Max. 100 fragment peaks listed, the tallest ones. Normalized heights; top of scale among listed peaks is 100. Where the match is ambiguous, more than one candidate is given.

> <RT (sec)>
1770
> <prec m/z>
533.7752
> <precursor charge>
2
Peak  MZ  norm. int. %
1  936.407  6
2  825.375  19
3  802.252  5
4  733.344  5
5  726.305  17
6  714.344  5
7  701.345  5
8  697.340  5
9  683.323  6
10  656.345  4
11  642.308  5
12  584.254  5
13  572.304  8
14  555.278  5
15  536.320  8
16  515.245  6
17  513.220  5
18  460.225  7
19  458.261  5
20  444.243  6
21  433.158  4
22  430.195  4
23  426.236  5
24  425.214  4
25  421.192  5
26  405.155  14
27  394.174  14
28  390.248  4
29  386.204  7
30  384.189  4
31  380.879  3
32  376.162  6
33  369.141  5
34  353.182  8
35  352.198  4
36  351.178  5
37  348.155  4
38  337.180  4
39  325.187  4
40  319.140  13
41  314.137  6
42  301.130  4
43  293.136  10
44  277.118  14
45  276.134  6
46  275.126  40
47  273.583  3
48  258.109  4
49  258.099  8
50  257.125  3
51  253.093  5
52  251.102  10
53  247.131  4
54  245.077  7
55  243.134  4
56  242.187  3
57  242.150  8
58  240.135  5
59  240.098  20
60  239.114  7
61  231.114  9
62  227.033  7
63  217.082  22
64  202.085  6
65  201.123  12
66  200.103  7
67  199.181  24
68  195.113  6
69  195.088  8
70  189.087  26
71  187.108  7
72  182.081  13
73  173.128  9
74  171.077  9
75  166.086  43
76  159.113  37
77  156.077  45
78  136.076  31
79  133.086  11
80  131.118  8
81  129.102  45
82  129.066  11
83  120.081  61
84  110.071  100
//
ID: QQLLAHGHY
Confidence in the match: 99%
Alternative assignments: -
Molecular formula: C48H71N15O13
Error: +0.3 ppm
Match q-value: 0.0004
Taxon: Homo sapiens
Peak assignments:
- 110.07: immonium H
- 136.08: immonium Y
- 240.10: b2-NH3
- 319.14: y2
- 182.08: y1
- 353.18: b3-NH3
- 536.32: b5-H2O
- 239.11: b2-H2O
- 376.16: y3
- 697.34: y6
- 513.22: y4
- 584.25: y5
- 301.13: y2-H2O
- 352.20: b3-H2O
- 257.13: b2

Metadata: Species sampled: Homo sapiens. Recorded for this sample: material: lung tumor tissue; clinical group: non-small cell lung carcinoma; extract: MHC class I immunoprecipitation (W6/32), eluted peptides. The peptides were analyzed without enzymatic digestion. Instrument for these spectra: orbitrap.